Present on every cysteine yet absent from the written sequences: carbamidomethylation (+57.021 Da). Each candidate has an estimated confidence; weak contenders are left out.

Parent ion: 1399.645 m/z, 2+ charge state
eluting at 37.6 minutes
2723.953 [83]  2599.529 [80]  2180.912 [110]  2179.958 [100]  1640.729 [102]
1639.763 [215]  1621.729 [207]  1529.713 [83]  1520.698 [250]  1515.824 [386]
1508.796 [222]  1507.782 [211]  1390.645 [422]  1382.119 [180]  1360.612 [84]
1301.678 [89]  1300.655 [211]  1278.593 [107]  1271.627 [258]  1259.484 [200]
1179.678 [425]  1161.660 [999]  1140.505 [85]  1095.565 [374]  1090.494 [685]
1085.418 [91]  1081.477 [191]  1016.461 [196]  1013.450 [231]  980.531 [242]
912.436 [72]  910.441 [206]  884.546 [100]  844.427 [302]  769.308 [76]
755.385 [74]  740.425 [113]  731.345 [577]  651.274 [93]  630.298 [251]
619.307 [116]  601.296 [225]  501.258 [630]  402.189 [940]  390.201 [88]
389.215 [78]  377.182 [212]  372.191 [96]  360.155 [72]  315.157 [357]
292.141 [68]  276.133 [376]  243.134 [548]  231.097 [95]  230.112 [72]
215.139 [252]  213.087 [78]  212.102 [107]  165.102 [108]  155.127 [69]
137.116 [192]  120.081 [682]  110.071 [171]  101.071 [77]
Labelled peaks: 101.071 immonium Q, 110.071 immonium H, 120.081 immonium F, 137.116 y1-H2O, 155.127 y1, 212.102 int(QT-H2O), 213.087 int(TE-H2O), 215.139 a2, 230.112 int(QT), 231.097 int(TE), 243.134 b2, 276.133 int(FQ), 292.141 int(PGH), 315.157 y2, 372.191 b3-H2O, 377.182 int(FQT), 389.215 int(LFQ), 390.201 b3, 402.189 y3, 501.258 y4, 601.296 b5-H2O, 619.307 b5, 630.298 y5, 651.274 int(PGHTEE), 731.345 y6, 844.427 y7, 910.441 b8, 980.531 y8, 1013.450 y17(2+), 1081.477 y19-H2O(2+), 1090.494 y19(2+), 1095.565 y9, 1140.505 b20-H2O(2+), 1390.645 prec-H2O(2+), 1529.713 y13, 1640.729 y14-H2O, 2179.958 y19
Best match: ELFQTPGHTEESMTDDK[Label:13C(6)15N(2)]ITEVSCK[Label:13C(6)15N(2)] (confidence 99%)
Calculated mass: 2797.2757 Da
Intensity explained: 64%
Species: Homo sapiens
Neutral mass: 2797.275 Da

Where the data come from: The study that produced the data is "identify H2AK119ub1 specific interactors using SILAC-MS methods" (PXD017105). Source organism: Homo sapiens. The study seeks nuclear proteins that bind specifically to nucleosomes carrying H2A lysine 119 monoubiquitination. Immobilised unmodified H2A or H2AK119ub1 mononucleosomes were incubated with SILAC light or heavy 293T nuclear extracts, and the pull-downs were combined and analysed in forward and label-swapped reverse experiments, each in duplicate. Sample details: strain: HEK293T; material: nuclear extract pull-down; extract: mononucleosome pull-down, in-gel digest; bait: H2AK119ub1 mononucleosome and unmodified H2A mononucleosome mixed. Cleavage enzyme: trypsin. Tandem mass spectra were obtained on Q Exactive by means of HCD fragmentation.